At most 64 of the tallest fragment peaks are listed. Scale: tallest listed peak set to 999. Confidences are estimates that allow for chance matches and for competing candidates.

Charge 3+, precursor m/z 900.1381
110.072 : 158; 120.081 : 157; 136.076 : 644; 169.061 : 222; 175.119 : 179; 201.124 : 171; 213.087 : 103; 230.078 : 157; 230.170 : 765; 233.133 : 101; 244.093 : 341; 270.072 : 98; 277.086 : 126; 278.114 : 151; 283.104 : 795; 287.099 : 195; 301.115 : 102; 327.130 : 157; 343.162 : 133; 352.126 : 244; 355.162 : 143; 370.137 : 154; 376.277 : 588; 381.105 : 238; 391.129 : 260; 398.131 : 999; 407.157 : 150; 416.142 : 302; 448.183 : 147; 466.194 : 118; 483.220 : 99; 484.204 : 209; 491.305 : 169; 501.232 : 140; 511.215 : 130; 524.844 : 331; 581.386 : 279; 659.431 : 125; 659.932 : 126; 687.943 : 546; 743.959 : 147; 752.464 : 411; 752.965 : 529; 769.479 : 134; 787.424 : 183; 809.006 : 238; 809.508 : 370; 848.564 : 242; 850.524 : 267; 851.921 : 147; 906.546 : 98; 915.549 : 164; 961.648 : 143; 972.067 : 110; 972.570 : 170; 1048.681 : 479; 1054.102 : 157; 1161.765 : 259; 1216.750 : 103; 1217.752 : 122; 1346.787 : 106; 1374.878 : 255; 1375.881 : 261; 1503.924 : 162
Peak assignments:
y1+ +K[TMT6plex]: 376.277
y2+ +D: 491.305
y3+ +K[TMT6plex]: 848.564
y4+ +L: 961.648
y5+ +S: 1048.681
y5++: 524.844
y6+ +I: 1161.765
y6++: 581.386
y8++ +GV: 659.431
y9+ +G: 1374.878
y9++: 687.943
y10+ +E: 1503.924
y10++: 752.464
y11++ +I: 809.006
b3+ +EGN: 301.115
b4+ +D: 416.142
b2-H2O+: 169.061
b3-H2O+: 283.104
b4-H2O+: 398.131
b5-H2O+: 511.215
int(IS): 201.124
int(ND): 230.078
int(NE): 244.093
int(EM[Oxidation]): 277.086
int(YN): 278.114
int(GND): 287.099
int(NDL): 343.162
int(NEM[Oxidation]): 391.129
int(YNE): 407.157
Y immonium: 136.076
whole tag: 230.170
y8++ isotope: 659.932
y10++ isotope: 752.965
y11++ isotope: 809.508
y9+ isotope: 1375.881
Likeliest peptide: EGNDLYNEM[Oxidation]IEGGVISLK[TMT6plex]DK[TMT6plex] [0.99]
Chemical formula: C111[13C]8H194N26[15N]2O40S
Calculated mass: 2697.3937 Da
Error: -0.5 ppm
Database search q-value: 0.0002
Residues the ladder does not order: E1-N3, L5-M9, G13-V14

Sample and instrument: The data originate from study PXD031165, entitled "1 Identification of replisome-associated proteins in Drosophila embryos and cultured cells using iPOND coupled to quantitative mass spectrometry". The sample was sourced from Drosophila melanogaster. Experimental condition: extract: iPOND streptavidin pull-down of EdU-labelled nascent chromatin; multiplexed conditions: EdU pulse and thymidine chase replicates. Protein digestion was performed with trypsin. The fragments were produced by HCD.